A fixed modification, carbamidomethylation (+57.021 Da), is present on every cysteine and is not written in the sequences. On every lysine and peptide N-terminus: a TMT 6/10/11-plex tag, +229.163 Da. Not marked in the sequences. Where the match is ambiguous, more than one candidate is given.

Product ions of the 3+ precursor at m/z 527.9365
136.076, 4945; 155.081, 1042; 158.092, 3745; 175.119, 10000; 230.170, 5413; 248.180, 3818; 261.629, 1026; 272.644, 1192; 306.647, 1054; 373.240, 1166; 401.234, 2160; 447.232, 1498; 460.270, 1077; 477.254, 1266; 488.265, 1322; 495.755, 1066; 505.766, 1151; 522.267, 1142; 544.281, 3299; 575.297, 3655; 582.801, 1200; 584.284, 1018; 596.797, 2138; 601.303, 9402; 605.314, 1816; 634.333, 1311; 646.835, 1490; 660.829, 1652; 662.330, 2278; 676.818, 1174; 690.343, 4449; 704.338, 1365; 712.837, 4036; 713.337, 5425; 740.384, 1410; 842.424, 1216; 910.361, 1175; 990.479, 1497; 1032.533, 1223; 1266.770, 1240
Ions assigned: y1 +R 175.119, y4 +GQS 447.232, y5 +P 544.281, y5 2+ 272.644, y6 +G 601.303, b2 +GN 401.234, b3 +S 488.265, b4 +S 575.297, b5 +S 662.330, b10 2+ 596.797, b11 2+ +Q 660.829, b12 2+ +S 704.338, y1-NH3 158.092, y6-NH3 584.284, y7-NH3 740.384, y9-NH3 990.479, a2 373.240, a3 460.270, a5 634.333, int(GP) 155.081, imm(Y) 136.076, cleaved tag 230.170
Peptide: GNSSSYRGPGQSR
Match confidence: near certain
Close rivals: n/a
Modified residues: only the fixed ones; Molecular formula: C61[13C]4H105N22[15N]O23; Calculated mass: 1580.7858 Da; Explained intensity: 64%; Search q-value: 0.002; Protein match: YLP motif-containing protein 1 (YLPM1, P49750); Position in protein: 1015-1027; Order not shown by the fragments: G1-N2, Y6-R7

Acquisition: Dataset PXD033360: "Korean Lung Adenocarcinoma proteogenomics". Sample: Homo sapiens. The sample: material: lung tissue; clinical group: never-smoker lung adenocarcinoma without EGFR or ALK alteration; extract: tryptic peptides, high-pH reversed-phase fraction, global proteome; fraction: 1. Proteolysis was carried out with trypsin. Peptides were fragmented with HCD and the spectra were recorded on Q Exactive.